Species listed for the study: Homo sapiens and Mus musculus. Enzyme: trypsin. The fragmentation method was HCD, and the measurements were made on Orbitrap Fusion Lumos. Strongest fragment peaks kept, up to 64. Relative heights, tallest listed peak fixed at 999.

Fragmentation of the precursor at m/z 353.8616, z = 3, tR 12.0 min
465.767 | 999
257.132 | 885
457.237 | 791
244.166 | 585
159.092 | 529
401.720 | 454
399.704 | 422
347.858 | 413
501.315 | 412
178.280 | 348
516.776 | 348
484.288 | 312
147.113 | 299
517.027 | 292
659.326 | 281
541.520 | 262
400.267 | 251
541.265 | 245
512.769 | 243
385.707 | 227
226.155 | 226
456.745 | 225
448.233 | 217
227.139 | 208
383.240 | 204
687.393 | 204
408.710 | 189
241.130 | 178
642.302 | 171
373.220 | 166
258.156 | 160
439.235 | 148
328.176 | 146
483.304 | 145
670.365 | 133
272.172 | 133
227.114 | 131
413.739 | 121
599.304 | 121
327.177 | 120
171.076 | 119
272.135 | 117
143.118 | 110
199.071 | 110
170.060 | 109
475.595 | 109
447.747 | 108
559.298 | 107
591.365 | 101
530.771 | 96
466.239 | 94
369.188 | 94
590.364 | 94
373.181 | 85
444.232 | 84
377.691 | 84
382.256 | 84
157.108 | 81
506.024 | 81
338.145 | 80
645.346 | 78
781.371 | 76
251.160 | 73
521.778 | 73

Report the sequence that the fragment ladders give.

Neutral mass 1058.563 Da (precursor m/z 353.8616, 3+).

Take water plus a proton (19.018) as the start and read the y series from the C-terminus:
y1 147.113: +128.095 = K
y2 244.166: +97.053 = P
y3 400.267: +156.101 = R
y4 501.315: +101.048 = T
y5 687.393: +186.078 = W
Last y ion to whole peptide (MH+): 372.18 = possibly W + W

Result: (372.18 Da)WTRPK, incomplete where a mass is shown.

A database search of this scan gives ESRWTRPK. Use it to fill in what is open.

The gap of 372.18 is ESR, calculated 372.176.
Calculated mass 1058.562 Da; observed 1058.563 Da.

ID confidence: 0.99
Peak identities:
y1	147.11
imm(W)	159.09
b2-H2O	199.07
y2-H2O	226.16
y2-NH3	227.14
y2	244.17
y4²⁺	251.16
int(TR)	258.16
precursor-H2O³⁺	347.86
b3	373.18
y3-H2O	382.26
y3-NH3	383.24
b6-H2O²⁺	399.70
y3	400.27
b6²⁺	408.71
y6-NH3²⁺	413.74
int(RWT)	444.23
b7-H2O²⁺	448.23
b7²⁺	457.24
y7²⁺	465.77
y4-H2O	483.30
y4-NH3	484.29
y4	501.32
b5-H2O	642.30
y5-NH3	670.37
y5	687.39